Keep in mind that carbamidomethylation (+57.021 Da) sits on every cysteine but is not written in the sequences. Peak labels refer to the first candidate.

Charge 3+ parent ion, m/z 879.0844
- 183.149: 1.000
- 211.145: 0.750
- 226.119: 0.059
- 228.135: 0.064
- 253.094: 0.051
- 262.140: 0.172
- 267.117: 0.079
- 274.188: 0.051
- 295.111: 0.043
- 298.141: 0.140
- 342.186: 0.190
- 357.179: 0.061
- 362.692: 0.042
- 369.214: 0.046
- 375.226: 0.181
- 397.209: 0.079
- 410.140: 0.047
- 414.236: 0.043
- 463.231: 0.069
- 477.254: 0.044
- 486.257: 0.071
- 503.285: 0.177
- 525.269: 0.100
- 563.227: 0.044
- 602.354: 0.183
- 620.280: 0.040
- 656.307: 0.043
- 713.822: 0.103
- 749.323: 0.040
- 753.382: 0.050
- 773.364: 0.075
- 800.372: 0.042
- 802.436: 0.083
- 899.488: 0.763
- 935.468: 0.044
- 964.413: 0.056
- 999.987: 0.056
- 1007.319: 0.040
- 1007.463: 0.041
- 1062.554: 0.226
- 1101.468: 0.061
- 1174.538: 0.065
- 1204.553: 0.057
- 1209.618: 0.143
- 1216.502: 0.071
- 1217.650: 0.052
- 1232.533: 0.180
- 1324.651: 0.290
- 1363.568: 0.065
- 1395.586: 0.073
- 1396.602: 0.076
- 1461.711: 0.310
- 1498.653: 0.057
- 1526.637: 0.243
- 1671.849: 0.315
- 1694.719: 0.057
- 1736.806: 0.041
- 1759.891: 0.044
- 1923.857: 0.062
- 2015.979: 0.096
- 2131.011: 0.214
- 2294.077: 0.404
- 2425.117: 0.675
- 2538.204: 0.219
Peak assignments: 262.140 y2 +DK | 375.226 y3 +L | 503.285 y4 +Q | 602.354 y5 +V | 802.436 y7 +AE | 899.488 y8 +P | 1062.554 y9 +Y | 1209.618 y10 +F | 1324.651 y11 +D | 1461.711 y12 +H | 1671.849 y14 +PI | 2015.979 y17 +EQS | 2131.011 y18 +D | 2294.077 y19 +Y | 2425.117 y20 +M | 2538.204 y21 +L | 211.145 b2 +PL | 342.186 b3 +M | 620.280 b5 +YD | 749.323 b6 +E | 964.413 b8 +QS | 656.307 b11(2+) +PIH | 713.822 b12(2+) +D | 486.257 y4-NH3 | 935.468 y16-NH3(2+) | 999.987 y17-NH3(2+) | 1204.553 y20-NH3(2+) | 183.149 a2 | 228.135 int VQ | 253.094 int HD | 267.117 int MY-CO | 295.111 int MY | 298.141 int PAE | 357.179 int EVQ | 397.209 int PAEV | 410.140 int MYD | 463.231 int PIHD | 525.269 int PAEVQ | 563.227 int HDFY | 773.364 int PIHDFY
Candidate sequences:
#1 PLMYDEQSPIHDFYPAEVQLDK, probability 99%
Modifications: none
Theoretical neutral mass: 2634.2312 Da
Precursor mass error: +0.1 ppm
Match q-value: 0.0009
From protein: 5'-3' exoribonuclease 1 (XRN1, P22147)
Residues: 610-631
Organism: Saccharomyces cerevisiae
Observed mass: 2634.231 Da

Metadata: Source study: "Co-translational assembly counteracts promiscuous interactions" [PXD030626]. The sample under study is from Saccharomyces cerevisiae. The study asks whether structural motifs in yeast nucleoporins drive co-translational assembly of nuclear pore subcomplexes. Quantitative mass spectrometry of StrepII-tagged Nsp1 pull-downs compared complex composition between Nup57 wild-type and Nup57 mutant strains (alpha-beta domain deletion and CCS1 chimeras with Nup82). Experimental condition: material: affinity pull-down eluate. Protease for the digest: trypsin. Recorded on Orbitrap Fusion Lumos. The peak lists were processed by MaxQuant, which moves fragments of known charge to their 1+ m/z.